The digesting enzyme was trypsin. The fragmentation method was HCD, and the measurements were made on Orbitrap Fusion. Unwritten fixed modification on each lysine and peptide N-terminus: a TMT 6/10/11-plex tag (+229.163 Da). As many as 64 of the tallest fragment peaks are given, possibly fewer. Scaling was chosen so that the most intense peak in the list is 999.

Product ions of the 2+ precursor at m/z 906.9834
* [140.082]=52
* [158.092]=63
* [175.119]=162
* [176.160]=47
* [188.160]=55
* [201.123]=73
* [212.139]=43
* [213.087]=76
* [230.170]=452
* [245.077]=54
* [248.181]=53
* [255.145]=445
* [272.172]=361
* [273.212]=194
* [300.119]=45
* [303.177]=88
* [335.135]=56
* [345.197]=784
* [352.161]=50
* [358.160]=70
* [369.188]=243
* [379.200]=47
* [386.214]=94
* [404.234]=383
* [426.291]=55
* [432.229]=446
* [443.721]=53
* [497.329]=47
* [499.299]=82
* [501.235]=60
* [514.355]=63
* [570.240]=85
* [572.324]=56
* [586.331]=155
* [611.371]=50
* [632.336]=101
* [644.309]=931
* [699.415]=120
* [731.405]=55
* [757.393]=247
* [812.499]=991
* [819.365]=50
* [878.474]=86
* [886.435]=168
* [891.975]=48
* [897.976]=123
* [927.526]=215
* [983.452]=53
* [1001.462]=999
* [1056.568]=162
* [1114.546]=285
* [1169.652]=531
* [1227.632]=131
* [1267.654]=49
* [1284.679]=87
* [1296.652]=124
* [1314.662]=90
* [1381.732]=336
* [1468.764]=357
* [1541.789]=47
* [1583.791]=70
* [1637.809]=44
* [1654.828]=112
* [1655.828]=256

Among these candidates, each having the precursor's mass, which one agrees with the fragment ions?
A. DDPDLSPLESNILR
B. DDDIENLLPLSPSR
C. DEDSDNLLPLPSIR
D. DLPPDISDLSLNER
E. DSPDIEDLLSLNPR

E: DSPDIEDLLSLNPR. Matched fragment ions of the b and y series: 4 for A, 3 for B, 3 for C, 4 for D and 23 for E.

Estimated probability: 99%
Identified fragments: 175.119 -> y1 +R, 272.172 -> y2 +P, 386.214 -> y3 +N, 499.299 -> y4 +L, 586.331 -> y5 +S, 699.415 -> y6 +L, 812.499 -> y7 +L, 927.526 -> y8 +D, 1056.568 -> y9 +E, 1169.652 -> y10 +I, 1284.679 -> y11 +D, 1381.732 -> y12 +P, 1468.764 -> y13 +S, 345.197 -> b1 +D, 432.229 -> b2 +S, 644.309 -> b4 +PD, 757.393 -> b5 +I, 886.435 -> b6 +E, 1001.462 -> b7 +D, 1114.546 -> b8 +L, 1227.632 -> b9 +L, 1314.662 -> b10 +S, 1541.789 -> b12 +LN, 158.092 -> y1-NH3, 255.145 -> y2-NH3, 369.188 -> y3-NH3, 1267.654 -> y11-NH3, 983.452 -> b7-H2O, 1296.652 -> b10-H2O, 404.234 -> a2, 897.976 -> precursor-H2O^2, 201.123 -> internal LS, 213.087 -> internal PD, 245.077 -> internal ED, 300.119 -> internal SPD, 358.160 -> internal DIE, 570.240 -> internal PDIED, 230.170 -> intact tag